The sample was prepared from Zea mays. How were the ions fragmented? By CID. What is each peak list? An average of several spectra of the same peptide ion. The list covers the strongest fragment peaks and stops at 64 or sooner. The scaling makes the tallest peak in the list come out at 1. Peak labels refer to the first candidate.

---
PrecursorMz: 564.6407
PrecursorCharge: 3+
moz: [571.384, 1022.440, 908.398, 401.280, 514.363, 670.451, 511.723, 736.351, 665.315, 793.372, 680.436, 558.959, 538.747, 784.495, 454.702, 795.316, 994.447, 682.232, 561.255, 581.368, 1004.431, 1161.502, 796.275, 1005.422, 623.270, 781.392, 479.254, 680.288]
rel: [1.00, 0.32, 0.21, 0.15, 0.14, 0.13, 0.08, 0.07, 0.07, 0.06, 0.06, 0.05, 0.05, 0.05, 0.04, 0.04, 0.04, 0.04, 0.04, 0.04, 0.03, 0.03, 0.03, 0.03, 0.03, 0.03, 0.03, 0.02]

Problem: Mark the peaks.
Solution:
401.280: y3
514.363: y4
571.384: y5
670.451: y6
784.495: y7
479.254: b4
665.315: b6
736.351: b7
793.372: b8
908.398: b9
454.702: b9^2
1022.440: b10
511.723: b10^2
561.255: b11^2
781.392: y15-NH3^2
1004.431: b10-H2O
1161.502: b12-NH3
994.447: a10
558.959: precursor-NH3^3
1005.422: b10-H2O isotope

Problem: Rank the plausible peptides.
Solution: ILDHGEAGDNVGLLLR (near certain)

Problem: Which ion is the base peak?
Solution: The ion y5 accounts for m/z 571.384: the last 5 residues (GLLLR), charge 1+.